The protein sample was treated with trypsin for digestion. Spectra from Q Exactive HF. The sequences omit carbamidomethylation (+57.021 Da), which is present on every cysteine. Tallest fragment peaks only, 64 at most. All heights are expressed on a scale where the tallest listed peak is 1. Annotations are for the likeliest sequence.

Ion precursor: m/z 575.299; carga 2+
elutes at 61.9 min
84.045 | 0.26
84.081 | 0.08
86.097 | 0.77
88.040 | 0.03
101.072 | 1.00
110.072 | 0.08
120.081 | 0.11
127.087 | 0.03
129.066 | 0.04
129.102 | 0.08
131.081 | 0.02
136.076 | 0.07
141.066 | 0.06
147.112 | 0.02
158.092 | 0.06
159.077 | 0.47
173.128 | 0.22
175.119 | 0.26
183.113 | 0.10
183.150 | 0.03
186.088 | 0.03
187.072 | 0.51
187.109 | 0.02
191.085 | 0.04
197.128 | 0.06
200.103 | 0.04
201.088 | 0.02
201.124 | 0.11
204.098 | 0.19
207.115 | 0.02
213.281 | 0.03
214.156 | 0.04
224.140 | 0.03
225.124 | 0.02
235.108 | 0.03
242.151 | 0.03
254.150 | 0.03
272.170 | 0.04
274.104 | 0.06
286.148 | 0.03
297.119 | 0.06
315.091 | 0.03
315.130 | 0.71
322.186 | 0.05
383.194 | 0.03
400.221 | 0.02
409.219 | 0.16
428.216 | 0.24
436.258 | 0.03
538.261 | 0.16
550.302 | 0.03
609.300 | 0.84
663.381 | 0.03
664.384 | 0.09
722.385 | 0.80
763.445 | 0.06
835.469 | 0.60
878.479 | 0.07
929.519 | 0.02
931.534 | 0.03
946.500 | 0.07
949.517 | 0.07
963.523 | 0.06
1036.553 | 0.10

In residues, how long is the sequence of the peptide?
Its length is 10 residues.

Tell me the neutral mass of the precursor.
1148.583 Da; that is (m/z − 1.00728) times 2.

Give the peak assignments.
175.119 y1 +R, 322.186 y2 +F, 409.219 y3 +S, 538.261 y4 +E, 609.300 y5 +A, 722.385 y6 +I, 835.469 y7 +L, 963.523 y8 +Q, 187.072 b2 +DA, 315.130 b3 +Q, 428.216 b4 +L, 158.092 y1-NH3, 946.500 y8-NH3, 297.119 b3-H2O, 88.040 a1, 159.077 a2, 400.221 a4, 200.103 internal-AQ, 201.088 internal-AE, 207.115 internal-SF-CO, 214.156 internal-QL-CO, 235.108 internal-SF, 242.151 internal-QL, 84.045 imm(E-H2O), 86.097 imm(L/I), 101.072 imm(Q), 120.081 imm(F)

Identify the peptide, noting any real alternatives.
{"DAQLIAESFR": 0.99}

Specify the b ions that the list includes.
b2, b3 and b4.

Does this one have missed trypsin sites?
None were missed.

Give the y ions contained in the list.
y1, y2, y3, y4, y5, y6, y7 and y8.

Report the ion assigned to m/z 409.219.
m/z 409.219, ion y3, the last 3 residues (SFR), charge 1+.